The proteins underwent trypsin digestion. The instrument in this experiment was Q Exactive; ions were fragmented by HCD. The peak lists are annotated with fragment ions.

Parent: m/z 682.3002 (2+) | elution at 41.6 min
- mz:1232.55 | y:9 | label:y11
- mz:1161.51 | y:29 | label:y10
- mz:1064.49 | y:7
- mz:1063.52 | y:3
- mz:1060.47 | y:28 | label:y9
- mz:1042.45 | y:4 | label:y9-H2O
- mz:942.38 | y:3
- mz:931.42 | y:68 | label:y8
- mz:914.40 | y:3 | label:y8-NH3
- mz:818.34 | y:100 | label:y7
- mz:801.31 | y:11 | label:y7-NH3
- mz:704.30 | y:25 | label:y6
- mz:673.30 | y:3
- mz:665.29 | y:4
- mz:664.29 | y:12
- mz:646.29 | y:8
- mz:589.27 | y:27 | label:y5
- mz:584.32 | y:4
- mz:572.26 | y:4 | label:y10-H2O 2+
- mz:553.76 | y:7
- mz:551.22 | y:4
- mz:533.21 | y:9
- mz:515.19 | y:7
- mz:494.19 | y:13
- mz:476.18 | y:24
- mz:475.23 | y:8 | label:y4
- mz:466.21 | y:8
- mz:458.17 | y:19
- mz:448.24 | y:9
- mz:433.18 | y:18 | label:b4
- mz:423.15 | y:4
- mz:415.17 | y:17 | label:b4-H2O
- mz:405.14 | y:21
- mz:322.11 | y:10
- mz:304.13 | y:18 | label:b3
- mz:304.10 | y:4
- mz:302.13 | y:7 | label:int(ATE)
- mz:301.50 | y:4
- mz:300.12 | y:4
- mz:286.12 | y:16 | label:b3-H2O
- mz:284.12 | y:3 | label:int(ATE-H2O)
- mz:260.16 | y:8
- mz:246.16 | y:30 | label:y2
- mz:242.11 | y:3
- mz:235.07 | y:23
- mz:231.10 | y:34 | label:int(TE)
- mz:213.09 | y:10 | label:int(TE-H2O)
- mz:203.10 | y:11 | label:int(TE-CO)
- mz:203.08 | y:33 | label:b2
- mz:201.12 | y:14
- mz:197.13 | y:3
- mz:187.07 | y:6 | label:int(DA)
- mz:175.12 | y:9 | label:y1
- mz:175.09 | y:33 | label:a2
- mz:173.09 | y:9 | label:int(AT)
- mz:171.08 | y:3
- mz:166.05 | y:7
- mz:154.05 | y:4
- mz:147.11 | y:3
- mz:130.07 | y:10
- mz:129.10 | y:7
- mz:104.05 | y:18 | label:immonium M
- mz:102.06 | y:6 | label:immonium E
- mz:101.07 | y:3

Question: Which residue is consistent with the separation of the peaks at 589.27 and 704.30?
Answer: The spacing of 115.03 matches aspartate (D), whose residue mass is 115.03.

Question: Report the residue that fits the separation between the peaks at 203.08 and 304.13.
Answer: The spacing comes out at 101.05. That corresponds to threonine (T), residue mass 101.05.

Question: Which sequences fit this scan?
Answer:
1. MATEINDNNDAR - 0.99

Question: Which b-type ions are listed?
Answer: b2, b3 and b4.